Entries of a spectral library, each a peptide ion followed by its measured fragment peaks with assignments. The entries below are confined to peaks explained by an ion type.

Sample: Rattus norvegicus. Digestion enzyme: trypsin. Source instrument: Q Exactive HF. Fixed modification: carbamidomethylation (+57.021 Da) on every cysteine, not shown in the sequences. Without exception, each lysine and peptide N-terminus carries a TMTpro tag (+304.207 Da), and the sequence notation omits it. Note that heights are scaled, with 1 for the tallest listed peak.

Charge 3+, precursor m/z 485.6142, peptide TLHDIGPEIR
110.071 / 1.000 = immonium H
155.081 / 0.026 = internal GP
158.092 / 0.026 = y1-NH3+
175.119 / 0.125 = y1+
227.103 / 0.037 = internal PE
251.150 / 0.015 = internal LH
253.093 / 0.092 = internal HD
271.176 / 0.033 = y2-NH3+
284.124 / 0.065 = internal GPE
288.203 / 0.216 = y2+
305.214 / 0.075 = cleaved tag
366.177 / 0.025 = internal LHD
378.267 / 0.022 = a1+
397.208 / 0.020 = internal IGPE
406.262 / 0.286 = b1+
491.351 / 0.073 = a2+
497.272 / 0.039 = y4-NH3+
501.336 / 0.066 = b2-H2O+
514.298 / 0.093 = y4+
519.346 / 0.540 = b2+
554.293 / 0.055 = y5-NH3+
571.320 / 0.383 = y5+
628.410 / 0.040 = a3+
656.405 / 0.159 = b3+
684.404 / 0.367 = y6+
743.437 / 0.016 = a4+
771.432 / 0.445 = b4+
782.404 / 0.023 = y7-NH3+
799.430 / 0.355 = y7+
936.489 / 0.117 = y8+
941.537 / 0.036 = b6+
1049.574 / 0.027 = y9+
How sure: almost certain

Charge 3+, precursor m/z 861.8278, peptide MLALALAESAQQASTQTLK
159.076 / 0.025 = internal SA
185.128 / 0.020 = internal LA
200.103 / 0.043 = internal AQ
201.087 / 0.038 = internal AE
212.103 / 0.016 = internal TQ-H2O
230.113 / 0.014 = internal TQ
257.125 / 0.047 = internal QQ
270.108 / 0.059 = internal AES-H2O
287.135 / 0.031 = internal SAQ
288.119 / 0.016 = internal AES
305.214 / 0.028 = cleaved tag
314.171 / 0.016 = internal LAE
328.161 / 0.032 = internal AQQ
436.255 / 0.049 = b1+
451.320 / 0.338 = y1+
549.338 / 0.065 = b2+
564.404 / 0.201 = y2+
620.376 / 0.207 = b3+
647.441 / 0.014 = y3-H2O+
665.451 / 0.257 = y3+
733.460 / 0.393 = b4+
775.500 / 0.029 = y4-H2O+
776.486 / 0.057 = y4-NH3+
793.509 / 0.116 = y4+
804.496 / 1.000 = b5+
876.547 / 0.026 = y5-H2O+
889.585 / 0.015 = a6+
894.557 / 0.128 = y5+
917.580 / 0.590 = b6+
963.575 / 0.046 = y6-H2O+
981.590 / 0.229 = y6+
988.618 / 0.391 = b7+
1034.614 / 0.032 = y7-H2O+
1052.627 / 0.168 = y7+
1117.661 / 0.239 = b8+
1163.663 / 0.030 = y8-NH3+
1180.685 / 0.059 = y8+
1186.681 / 0.080 = b9-H2O+
1204.692 / 0.113 = b9+
1257.719 / 0.136 = b10-H2O+
1275.730 / 0.027 = b10+
1308.743 / 0.026 = y9+
1403.789 / 0.053 = b11+
1514.833 / 0.018 = b12-NH3+
1531.846 / 0.076 = b12+
1602.882 / 0.092 = b13+
How sure: almost certain

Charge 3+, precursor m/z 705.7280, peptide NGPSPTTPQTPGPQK
155.081 / 0.049 = internal GP
171.113 / 0.020 = internal PT-CO
181.097 / 0.041 = internal PT-H2O
185.092 / 0.013 = internal PS
198.124 / 0.032 = internal PQ-CO
199.108 / 0.021 = internal PT
226.119 / 0.178 = internal PQ
230.113 / 0.020 = internal QT
305.214 / 0.032 = cleaved tag
309.156 / 0.035 = internal TPQ-H2O
327.166 / 0.140 = internal TPQ
380.194 / 0.024 = internal PGPQ
419.257 / 0.082 = b1+
451.320 / 0.201 = y1+
476.279 / 0.073 = b2+
561.368 / 0.013 = y2-H2O+
562.352 / 0.053 = y2-NH3+
573.332 / 0.014 = b3+
579.378 / 0.091 = y2+
632.369 / 0.068 = a4+
642.353 / 0.045 = b4-H2O+
659.404 / 0.040 = y3-NH3+
660.363 / 0.369 = b4+
676.431 / 0.435 = y3+
716.426 / 0.016 = y4-NH3+
733.453 / 0.289 = y4+
830.506 / 1.000 = y5+
840.453 / 0.077 = b6-H2O+
858.464 / 0.155 = b6+
913.546 / 0.028 = y6-H2O+
931.520 / 0.058 = a7+
931.553 / 0.059 = y6+
941.499 / 0.171 = b7-H2O+
959.511 / 0.291 = b7+
1042.591 / 0.012 = y7-NH3+
1138.652 / 0.028 = y8-H2O+
1156.663 / 0.054 = y8+
1184.623 / 0.059 = b9+
1257.674 / 0.015 = a10+
1267.659 / 0.014 = b10-H2O+
1285.673 / 0.053 = b10+
How sure: almost certain

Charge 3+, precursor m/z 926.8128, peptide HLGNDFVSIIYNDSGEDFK
110.071 / 0.029 = immonium H
120.081 / 0.084 = immonium F
136.076 / 0.063 = immonium Y
173.128 / 0.014 = internal SI-CO
201.123 / 0.016 = internal SI
278.114 / 0.014 = internal YN
305.214 / 0.044 = cleaved tag
442.273 / 0.077 = b1+
451.320 / 0.183 = y1+
555.357 / 0.049 = b2+
598.389 / 0.168 = y2+
612.379 / 0.028 = b3+
713.416 / 0.116 = y3+
726.422 / 0.060 = b4+
841.449 / 0.551 = b5+
899.479 / 0.114 = y5+
960.523 / 0.230 = a6+
986.512 / 0.117 = y6+
988.518 / 0.392 = b6+
1059.592 / 0.082 = a7+
1069.579 / 0.016 = b7-H2O+
1083.529 / 0.016 = y7-H2O+
1087.586 / 0.298 = b7+
1101.539 / 0.085 = y7+
1146.625 / 0.025 = a8+
1156.607 / 1.000 = b8-H2O+
1174.618 / 0.303 = b8+
1198.555 / 0.021 = y8-NH3+
1215.581 / 0.095 = y8+
1259.707 / 0.049 = a9+
1269.692 / 0.226 = b9-H2O+
1287.703 / 0.080 = b9+
1360.623 / 0.036 = y9-H2O+
1378.645 / 0.109 = y9+
1400.788 / 0.056 = b10+
1491.730 / 0.040 = y10+
1691.842 / 0.017 = y12+
How sure: almost certain